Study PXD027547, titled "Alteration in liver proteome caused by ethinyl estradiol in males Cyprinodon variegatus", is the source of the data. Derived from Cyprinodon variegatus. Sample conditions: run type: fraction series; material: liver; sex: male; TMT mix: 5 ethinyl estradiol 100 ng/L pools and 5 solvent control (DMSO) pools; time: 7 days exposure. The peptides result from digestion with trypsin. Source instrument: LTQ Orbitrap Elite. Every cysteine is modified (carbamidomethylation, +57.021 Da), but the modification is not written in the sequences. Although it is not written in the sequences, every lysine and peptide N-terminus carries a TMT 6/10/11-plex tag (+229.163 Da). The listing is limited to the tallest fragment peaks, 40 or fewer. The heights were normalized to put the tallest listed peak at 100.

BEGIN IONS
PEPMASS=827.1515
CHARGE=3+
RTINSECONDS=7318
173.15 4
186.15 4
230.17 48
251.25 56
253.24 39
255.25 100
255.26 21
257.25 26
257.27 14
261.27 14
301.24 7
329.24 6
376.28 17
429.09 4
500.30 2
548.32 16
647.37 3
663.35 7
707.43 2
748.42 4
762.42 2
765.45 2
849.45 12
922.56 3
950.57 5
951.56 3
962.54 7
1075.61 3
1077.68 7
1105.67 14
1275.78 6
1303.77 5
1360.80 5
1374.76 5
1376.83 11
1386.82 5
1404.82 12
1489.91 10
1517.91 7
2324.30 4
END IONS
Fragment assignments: 230.17 intact tag | 376.28 y(1) | 548.32 y(3) | 1105.67 b(6) | 1404.82 b(9) | 849.45 y(6) | 1376.83 a(9) | 1489.91 a(10) | 1077.68 a(6) | 962.54 y(7) | 301.24 a(1) | 663.35 y(4) | 1517.91 b(10) | 329.24 b(1) | 1275.78 a(8) | 1386.82 b(9)-H2O | 1303.77 b(8) | 1374.76 y(11) | 748.42 b(5) | 647.37 b(4) | 500.30 b(3) | 762.42 y(5)
Ranking:
  VGNFTKPTTIISVDGDK (99%)
Modified residues: only the fixed ones; Chemical formula: C103[13C]12H190N23[15N]3O33; Precursor mass error: +1.0 ppm; Cleavages seen: 13 of 16; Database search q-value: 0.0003; Protein match: Cellular retinoic acid-binding protein 1 (A0A3Q2CK43); Residues: 78-94; Protein's organism: Cyprinodon variegatus; Neutral mass: 2478.433 Da; Residues the ladder does not order: G2-N3, P7-T8, G15-D16